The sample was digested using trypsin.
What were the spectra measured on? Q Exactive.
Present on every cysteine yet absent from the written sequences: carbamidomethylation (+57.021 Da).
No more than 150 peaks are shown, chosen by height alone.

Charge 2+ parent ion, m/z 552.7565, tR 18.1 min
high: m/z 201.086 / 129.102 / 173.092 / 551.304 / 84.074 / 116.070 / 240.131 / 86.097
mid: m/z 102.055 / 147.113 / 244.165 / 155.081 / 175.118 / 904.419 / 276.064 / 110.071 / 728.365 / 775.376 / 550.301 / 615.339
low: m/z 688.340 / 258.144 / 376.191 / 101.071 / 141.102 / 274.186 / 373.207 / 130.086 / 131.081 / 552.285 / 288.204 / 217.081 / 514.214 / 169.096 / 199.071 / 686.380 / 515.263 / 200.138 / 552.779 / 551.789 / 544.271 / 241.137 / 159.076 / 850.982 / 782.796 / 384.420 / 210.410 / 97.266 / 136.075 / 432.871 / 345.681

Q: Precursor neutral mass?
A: In daltons, 1103.498, from (m/z − 1.00728) × 2.

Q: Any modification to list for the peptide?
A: No, there is none to report.

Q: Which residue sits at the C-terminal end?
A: It is proline (P).

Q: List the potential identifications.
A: AEESSEVEKP, probability 0.99

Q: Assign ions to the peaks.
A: y1 = 116.070, y2 = 244.165, y3 = 373.207, y7 = 775.376, y8 = 904.419, b2 = 201.086, a2 = 173.092, Imm-E = 102.055

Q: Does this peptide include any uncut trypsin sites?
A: Zero.

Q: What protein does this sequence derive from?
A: (wild Malaysian banana) hypothetical protein (GSMUA_17390.1, A0A804L5I2, Musa acuminata), residues 198 to 207 (other genes whose proteins hold it: 1).

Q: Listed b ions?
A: b2.